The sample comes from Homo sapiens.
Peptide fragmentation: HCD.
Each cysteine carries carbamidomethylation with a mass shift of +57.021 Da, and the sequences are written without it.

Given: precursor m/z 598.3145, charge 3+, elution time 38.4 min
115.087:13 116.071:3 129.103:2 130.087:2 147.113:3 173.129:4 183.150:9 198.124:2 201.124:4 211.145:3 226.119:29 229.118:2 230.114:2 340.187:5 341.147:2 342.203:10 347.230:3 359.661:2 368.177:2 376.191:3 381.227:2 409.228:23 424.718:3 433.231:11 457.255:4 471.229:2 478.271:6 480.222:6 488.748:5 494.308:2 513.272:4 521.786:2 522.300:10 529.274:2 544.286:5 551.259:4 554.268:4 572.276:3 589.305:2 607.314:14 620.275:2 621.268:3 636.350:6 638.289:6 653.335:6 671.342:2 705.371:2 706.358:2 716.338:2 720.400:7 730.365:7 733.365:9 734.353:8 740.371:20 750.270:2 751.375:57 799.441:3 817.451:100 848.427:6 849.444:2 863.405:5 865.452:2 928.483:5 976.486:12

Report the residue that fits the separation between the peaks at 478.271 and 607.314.
The separation is 129.043, consistent with glutamate (E) at residue mass 129.043.

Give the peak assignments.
[(147.113, "y1"), (347.230, "y3"), (478.271, "y4"), (607.314, "y5"), (720.400, "y6"), (817.451, "y7"), (409.228, "y7++"), (521.786, "y9++"), (201.124, "b2"), (522.300, "b5"), (636.350, "b6"), (751.375, "b7"), (376.191, "b7++"), (848.427, "b8"), (424.718, "b8++"), (976.486, "b9"), (488.748, "b9++"), (129.103, "y1-H2O"), (130.087, "y1-NH3"), (589.305, "y5-H2O"), (799.441, "y7-H2O"), (928.483, "y8-NH3"), (513.272, "y9-NH3++"), (733.365, "b7-H2O"), (734.353, "b7-NH3"), (173.129, "a2"), (494.308, "a5"), (183.150, "int PI-CO"), (198.124, "int PQ-CO"), (211.145, "int PI"), (226.119, "int PQ"), (340.187, "int PIE"), (341.147, "int DPQ"), (471.229, "int PIEM"), (480.222, "int HLND"), (572.276, "int PIEMT"), (671.342, "int PIEMTV")]

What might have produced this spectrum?
LSAHLNDPQPIEMTVK - near certain, 99%

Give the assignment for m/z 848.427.
That peak, m/z 848.427, is b8: the first 8 residues (LSAHLNDP), charge 1+.

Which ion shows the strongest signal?
m/z 817.451 = y7; the last 7 residues (PIEMTVK), charge 1+.